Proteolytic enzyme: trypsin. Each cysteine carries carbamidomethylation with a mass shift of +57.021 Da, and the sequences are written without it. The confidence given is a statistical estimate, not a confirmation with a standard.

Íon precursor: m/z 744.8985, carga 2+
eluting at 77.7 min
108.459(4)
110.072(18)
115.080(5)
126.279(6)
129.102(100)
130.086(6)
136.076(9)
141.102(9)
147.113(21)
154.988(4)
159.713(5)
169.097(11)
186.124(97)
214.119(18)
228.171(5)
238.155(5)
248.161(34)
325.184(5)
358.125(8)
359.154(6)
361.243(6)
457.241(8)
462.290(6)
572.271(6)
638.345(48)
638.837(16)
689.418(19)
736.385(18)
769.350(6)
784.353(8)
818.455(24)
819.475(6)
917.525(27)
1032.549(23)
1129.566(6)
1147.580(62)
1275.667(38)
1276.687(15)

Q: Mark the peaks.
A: 147.11: y1 +K, 248.16: y2 +T, 361.24: y3 +L, 462.29: y4 +T, 689.42: y6 +LN, 818.46: y7 +E, 917.53: y8 +V, 1032.55: y9 +D, 1147.58: y10 +D, 1275.67: y11 +K, 638.35: y11(2+), 214.12: b2 +NV, 457.24: b4 +KD, 572.27: b5 +D, 129.10: y1-H2O, 130.09: y1-NH3, 1129.57: y10-H2O, 325.18: b3-NH3, 186.12: a2, 736.39: precursor-NH3(2+), 228.17: internal VK, 359.15: internal KDD

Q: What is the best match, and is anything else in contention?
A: NVKDDVELNTLTK
ID confidence: very strong